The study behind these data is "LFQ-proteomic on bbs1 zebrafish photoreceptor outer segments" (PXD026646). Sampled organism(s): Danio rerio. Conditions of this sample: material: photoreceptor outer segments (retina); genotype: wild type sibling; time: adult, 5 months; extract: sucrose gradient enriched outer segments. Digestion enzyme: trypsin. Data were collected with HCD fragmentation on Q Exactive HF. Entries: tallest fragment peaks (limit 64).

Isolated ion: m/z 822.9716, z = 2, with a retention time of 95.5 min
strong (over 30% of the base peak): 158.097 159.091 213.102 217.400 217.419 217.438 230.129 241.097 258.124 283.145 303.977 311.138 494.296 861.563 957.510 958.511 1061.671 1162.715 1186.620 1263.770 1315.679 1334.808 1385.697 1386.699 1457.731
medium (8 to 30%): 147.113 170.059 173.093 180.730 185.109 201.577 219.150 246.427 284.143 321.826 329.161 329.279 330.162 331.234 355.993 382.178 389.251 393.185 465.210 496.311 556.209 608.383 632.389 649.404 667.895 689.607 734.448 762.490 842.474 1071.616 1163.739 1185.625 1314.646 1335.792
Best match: YFATTSIVLFLNKK
Probability correct: 0.99
Chemical formula: C80H125N17O20
Precursor error: -0.0 ppm
Share of listed intensity explained: 25%
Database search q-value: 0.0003
Protein: Guanine nucleotide-binding protein (G protein), alpha transducing activity polypeptide 1 (gnat1, Q90WX6)
Location: 254-267
Taxon: Danio rerio
Observed mass: 1643.929 Da
Fragment annotation: y1 147.11, y3 389.25, y5 649.40, y6 762.49, y7 861.56, y9 1061.67, y10 1162.72, y11 1263.77, y11(2+) 632.39, y12 1334.81, b2 311.14, b3 382.18, b4-H2O 465.21, a2 283.15